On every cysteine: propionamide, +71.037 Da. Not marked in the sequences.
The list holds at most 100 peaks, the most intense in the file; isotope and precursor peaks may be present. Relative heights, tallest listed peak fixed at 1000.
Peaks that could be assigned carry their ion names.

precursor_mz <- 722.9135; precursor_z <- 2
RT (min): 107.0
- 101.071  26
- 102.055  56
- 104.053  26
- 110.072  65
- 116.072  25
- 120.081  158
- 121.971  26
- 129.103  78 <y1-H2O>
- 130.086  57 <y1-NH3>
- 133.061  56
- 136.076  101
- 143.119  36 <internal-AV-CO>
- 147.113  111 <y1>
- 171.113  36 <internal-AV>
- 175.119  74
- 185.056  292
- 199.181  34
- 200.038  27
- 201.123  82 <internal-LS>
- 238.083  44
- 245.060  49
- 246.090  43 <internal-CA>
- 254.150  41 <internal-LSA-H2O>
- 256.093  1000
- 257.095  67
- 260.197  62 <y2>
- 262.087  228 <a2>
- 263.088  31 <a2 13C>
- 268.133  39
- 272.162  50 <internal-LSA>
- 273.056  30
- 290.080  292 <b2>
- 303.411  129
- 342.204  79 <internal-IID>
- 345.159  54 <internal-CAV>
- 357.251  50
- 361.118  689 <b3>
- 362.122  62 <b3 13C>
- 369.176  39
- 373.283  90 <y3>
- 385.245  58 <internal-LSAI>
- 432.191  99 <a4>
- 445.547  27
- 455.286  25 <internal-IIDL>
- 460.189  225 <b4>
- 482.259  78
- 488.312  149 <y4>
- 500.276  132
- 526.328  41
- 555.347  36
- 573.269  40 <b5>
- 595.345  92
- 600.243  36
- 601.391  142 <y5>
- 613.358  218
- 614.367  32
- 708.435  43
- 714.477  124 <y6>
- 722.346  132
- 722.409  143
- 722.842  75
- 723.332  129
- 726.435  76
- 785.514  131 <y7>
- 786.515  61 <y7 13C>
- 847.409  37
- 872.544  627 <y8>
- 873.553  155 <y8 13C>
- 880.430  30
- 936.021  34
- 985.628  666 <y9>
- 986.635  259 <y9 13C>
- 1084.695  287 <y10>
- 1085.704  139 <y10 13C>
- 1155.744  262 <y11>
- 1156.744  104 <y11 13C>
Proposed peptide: DCAVLSAIIDLIK
ID confidence: high
PTMs: only the fixed ones; Elemental formula: C64H113N15O20S; Precursor error: +8.1 ppm; Bonds covered: 11 of 12; Protein: ATP-dependent DNA/RNA helicase DHX36 (DHX36, Q9H2U1); Location: 976-988; Measured neutral mass: 1443.812 Da

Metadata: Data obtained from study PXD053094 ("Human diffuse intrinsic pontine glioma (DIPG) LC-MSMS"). This sample is of Homo sapiens origin. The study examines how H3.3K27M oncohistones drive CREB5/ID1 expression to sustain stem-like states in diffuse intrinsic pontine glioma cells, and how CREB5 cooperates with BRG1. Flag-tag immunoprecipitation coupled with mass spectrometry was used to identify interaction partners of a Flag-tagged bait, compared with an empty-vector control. Conditions of this sample: material: anti-Flag immunoprecipitate from whole-cell lysate; extract: Flag affinity pull-down, SDS-PAGE gel bands. The sample was digested using trypsin. Instrument = Q Exactive HF; fragmentation = HCD.